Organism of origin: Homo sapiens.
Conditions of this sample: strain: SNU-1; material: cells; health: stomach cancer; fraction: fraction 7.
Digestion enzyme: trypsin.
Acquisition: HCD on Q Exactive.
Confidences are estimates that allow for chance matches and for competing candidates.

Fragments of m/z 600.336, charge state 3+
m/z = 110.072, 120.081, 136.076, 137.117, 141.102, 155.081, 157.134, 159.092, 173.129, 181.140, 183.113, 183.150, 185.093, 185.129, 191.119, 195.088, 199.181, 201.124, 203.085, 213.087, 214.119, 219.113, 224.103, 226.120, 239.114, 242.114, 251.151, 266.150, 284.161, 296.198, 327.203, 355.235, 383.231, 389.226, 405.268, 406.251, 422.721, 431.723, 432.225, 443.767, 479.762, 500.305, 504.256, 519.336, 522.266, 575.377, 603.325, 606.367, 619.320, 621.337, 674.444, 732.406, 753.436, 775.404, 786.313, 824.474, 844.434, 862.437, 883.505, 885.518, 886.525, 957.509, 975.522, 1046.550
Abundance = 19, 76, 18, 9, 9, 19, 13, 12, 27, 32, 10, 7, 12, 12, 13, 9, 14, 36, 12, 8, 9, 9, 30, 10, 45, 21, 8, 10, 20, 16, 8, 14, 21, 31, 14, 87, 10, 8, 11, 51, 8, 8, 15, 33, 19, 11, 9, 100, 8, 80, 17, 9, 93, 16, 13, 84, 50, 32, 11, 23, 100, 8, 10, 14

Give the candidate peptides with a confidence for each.
THPSVVPGSIAFSLPQR[+6.0201] (0.99)

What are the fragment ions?
606.367	y5
753.436	y6
406.251	y3
824.474	y7
621.337	b6
120.081	immonium F
844.434	b9-18
239.114	b2
201.124	internal SI
519.336	y4
862.437	b9
181.140	y1
389.226	y3-17
224.103	internal PGS-18
173.129	internal SI-28
242.114	internal PGS
383.231	internal PSVV
284.161	internal PSV
522.266	b5
155.081	internal PG
110.072	immonium H
775.404	b8
296.198	internal VVP
504.256	b5-18
157.134	internal IA-28
191.119	internal AF-28
185.129	internal IA
185.093	internal PS
266.150	internal PSV-18
226.120	internal PQ
422.721	b9-18^2
183.113	internal SI-18
975.522	b10
219.113	internal AF
603.325	b6-18
431.723	b9^2
957.509	b10-18

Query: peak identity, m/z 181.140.
At m/z 181.140: y1, corresponding to the last residue (R), charge 1+.

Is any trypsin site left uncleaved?
Zero missed sites.

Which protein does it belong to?
Vesicle-fusing ATPase (NSF, P46459), residues 51 to 67.